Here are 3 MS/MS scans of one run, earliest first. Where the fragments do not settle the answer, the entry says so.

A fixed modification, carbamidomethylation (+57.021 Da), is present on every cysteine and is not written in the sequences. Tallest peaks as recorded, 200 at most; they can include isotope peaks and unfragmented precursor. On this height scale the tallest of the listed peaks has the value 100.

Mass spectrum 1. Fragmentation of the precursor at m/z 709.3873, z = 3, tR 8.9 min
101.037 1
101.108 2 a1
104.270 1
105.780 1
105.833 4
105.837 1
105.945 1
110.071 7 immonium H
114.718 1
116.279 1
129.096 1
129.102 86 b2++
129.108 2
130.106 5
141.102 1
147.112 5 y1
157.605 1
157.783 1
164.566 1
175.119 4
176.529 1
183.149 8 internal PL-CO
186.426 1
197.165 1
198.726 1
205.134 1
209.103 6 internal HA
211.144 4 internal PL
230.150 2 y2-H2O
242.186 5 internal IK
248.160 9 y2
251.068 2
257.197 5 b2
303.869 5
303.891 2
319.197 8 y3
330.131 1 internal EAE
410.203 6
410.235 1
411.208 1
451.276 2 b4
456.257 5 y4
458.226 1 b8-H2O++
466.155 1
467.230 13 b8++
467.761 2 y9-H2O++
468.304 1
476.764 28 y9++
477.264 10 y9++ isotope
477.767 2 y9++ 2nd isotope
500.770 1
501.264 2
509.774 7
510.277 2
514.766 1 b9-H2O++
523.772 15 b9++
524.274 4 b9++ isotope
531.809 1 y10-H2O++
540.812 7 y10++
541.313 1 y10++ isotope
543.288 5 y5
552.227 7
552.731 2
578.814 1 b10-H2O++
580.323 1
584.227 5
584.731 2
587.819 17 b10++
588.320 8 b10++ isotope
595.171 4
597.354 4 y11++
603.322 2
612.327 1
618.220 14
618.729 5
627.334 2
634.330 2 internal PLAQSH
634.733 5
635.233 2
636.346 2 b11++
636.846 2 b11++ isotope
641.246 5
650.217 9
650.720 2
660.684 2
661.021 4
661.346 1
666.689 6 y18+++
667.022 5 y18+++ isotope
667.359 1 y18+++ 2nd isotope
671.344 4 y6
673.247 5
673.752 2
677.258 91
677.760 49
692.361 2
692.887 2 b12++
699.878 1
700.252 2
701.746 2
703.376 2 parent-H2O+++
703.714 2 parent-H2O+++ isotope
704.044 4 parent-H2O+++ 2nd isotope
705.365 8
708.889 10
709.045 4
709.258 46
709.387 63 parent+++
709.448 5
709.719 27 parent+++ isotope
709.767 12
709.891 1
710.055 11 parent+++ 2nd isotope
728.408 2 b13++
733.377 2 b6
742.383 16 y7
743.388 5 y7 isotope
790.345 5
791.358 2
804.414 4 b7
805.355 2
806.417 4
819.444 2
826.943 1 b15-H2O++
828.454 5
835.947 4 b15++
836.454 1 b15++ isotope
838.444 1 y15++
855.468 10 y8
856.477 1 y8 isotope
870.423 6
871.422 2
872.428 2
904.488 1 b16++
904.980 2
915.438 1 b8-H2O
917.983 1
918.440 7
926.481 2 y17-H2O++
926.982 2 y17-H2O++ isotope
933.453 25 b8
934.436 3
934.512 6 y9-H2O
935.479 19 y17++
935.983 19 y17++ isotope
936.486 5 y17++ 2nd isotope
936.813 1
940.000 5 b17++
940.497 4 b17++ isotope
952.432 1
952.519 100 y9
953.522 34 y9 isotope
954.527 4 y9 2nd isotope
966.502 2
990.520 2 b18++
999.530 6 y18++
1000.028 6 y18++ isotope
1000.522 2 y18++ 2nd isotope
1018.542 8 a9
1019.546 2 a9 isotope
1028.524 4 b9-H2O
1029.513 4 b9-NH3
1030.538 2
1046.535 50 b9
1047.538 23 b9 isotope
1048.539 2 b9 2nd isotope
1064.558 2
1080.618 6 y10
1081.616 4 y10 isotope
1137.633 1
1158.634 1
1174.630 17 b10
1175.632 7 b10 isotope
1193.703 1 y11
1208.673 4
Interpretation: KKGHH[+15.9949]EAEIKPLAQSHATK - 0.40 / KKGHH[+15.9949]EAELKPLAQSHATK - 0.30
Mass alone cannot separate the I and L versions.
Measured neutral mass: 2125.140 Da

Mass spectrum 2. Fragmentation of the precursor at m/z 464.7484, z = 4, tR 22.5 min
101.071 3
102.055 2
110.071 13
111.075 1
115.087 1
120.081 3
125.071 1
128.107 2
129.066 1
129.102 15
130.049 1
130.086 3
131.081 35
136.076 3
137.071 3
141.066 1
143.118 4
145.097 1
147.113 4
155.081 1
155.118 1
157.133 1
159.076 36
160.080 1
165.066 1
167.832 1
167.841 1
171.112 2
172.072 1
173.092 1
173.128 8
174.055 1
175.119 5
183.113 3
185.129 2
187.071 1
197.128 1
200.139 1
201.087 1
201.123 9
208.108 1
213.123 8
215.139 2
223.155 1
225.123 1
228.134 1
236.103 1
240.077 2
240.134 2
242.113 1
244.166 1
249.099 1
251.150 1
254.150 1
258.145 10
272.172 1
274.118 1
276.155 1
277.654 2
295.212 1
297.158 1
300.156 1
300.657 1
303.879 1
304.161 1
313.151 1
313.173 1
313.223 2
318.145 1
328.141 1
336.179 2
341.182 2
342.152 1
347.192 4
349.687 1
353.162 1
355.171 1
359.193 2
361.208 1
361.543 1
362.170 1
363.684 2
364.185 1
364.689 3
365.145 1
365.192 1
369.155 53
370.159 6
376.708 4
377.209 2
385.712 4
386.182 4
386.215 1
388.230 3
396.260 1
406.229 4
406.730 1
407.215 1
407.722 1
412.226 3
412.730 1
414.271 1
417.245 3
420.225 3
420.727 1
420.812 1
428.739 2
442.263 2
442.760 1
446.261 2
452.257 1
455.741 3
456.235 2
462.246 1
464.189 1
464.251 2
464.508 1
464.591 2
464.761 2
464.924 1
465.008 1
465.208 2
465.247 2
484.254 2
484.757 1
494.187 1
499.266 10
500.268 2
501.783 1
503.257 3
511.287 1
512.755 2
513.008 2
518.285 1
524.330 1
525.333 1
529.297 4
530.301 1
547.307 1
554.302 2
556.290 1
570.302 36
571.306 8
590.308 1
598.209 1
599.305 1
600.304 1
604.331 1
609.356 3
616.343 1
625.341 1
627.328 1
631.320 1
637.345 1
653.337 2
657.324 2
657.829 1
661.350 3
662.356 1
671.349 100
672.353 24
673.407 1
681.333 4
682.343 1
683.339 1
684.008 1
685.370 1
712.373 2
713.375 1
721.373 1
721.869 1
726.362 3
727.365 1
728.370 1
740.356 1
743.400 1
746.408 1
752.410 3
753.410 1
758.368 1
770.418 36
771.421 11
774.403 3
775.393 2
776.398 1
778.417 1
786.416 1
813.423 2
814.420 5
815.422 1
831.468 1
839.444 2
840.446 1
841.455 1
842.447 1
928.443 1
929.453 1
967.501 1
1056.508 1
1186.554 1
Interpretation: no confident match
Measured neutral mass: 1854.964 Da

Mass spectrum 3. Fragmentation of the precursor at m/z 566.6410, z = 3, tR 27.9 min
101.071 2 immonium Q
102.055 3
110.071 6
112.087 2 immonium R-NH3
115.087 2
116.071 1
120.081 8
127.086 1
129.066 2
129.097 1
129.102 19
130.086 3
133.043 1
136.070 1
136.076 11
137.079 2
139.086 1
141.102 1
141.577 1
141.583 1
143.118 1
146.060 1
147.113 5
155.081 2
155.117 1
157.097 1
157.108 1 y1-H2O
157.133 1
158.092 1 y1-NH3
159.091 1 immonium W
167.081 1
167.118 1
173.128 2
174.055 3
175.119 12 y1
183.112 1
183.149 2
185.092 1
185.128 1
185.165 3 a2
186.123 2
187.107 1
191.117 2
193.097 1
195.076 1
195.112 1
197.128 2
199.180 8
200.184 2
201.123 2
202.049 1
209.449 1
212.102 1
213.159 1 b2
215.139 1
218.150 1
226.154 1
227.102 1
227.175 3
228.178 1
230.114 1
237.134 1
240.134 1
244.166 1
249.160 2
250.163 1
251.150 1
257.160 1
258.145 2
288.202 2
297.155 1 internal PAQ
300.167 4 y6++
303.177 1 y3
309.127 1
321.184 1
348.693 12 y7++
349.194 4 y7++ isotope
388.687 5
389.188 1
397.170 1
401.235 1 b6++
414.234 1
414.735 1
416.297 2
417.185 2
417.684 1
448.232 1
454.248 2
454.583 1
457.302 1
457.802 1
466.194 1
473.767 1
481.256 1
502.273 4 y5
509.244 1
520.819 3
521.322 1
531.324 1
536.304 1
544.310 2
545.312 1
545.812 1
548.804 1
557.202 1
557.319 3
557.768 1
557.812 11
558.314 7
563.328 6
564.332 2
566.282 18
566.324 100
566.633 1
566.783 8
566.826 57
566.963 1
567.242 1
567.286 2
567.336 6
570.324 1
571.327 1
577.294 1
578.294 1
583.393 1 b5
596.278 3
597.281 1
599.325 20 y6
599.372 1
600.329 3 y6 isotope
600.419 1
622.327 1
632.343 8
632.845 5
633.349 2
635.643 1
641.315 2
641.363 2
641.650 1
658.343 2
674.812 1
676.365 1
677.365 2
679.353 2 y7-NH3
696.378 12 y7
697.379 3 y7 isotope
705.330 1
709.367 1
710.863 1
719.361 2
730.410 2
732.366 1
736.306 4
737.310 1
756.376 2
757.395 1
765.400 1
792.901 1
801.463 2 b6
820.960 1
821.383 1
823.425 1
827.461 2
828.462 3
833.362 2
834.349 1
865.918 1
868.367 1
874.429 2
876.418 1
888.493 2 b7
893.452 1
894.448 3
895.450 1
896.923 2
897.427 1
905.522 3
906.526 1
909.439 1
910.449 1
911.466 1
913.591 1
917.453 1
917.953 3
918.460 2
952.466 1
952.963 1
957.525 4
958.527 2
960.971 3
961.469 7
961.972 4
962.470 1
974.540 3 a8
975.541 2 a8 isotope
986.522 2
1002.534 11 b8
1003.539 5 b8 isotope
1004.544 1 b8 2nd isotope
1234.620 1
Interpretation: IVRITW[+31.9898]SNPPAQGAR - 0.90
PTMs: dioxidation on W6 | Theoretical neutral mass: 1696.9009 Da | From protein: Aspartate aminotransferase, cytoplasmic (GOT1, P17174) | Location: 291-305 | Measured neutral mass: 1696.901 Da

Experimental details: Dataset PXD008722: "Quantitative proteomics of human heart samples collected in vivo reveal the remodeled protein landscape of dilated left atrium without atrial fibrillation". Sample species: Homo sapiens. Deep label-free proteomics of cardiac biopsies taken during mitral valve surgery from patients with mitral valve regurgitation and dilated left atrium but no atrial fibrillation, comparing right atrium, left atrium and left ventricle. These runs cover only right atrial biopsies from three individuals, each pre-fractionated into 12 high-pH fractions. The sample: material: right atrium biopsy; clinical group: mitral valve regurgitation; fraction: 6. The peptides come from proteins digested with trypsin. Measured on Q Exactive (HCD).